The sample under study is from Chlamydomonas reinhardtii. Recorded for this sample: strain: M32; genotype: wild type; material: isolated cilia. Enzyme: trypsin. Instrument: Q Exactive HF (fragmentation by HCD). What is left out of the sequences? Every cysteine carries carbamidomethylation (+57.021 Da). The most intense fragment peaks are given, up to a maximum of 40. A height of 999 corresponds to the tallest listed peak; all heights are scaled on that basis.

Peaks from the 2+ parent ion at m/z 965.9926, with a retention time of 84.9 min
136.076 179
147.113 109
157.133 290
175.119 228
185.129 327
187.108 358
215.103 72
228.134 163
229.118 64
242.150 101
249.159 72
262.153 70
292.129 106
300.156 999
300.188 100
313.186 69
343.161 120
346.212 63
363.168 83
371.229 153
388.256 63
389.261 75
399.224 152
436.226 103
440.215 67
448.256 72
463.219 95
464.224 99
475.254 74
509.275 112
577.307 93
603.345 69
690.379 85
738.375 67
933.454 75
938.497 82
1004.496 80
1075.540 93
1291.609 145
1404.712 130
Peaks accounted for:
mz,ion
147.113,y(1)
475.254,y(4)
603.345,y(5)
690.379,y(6)
933.454,y(8)
1004.496,y(9)
1075.540,y(10)
1291.609,y(12)
1404.712,y(13)
185.129,b(2)
300.156,b(3)
399.224,b(4)
509.275,b(5)-18
157.133,a(2)
371.229,a(4)
187.108,DV-28 internal
215.103,DV internal
228.134,VQ internal
229.118,LD internal
242.150,QI internal
343.161,DVQ internal
First choice: ALDVQITDAANESKDNVK
Confidence: 99%
Not ruled out: n/a
PTMs: none; Theoretical neutral mass: 1929.9643 Da; Backbone bonds with an ion: 12 of 17; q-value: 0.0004; Observed mass: 1929.971 Da; Order taken from the database: A1-L2, T7-D8, N11-E12, D15-V17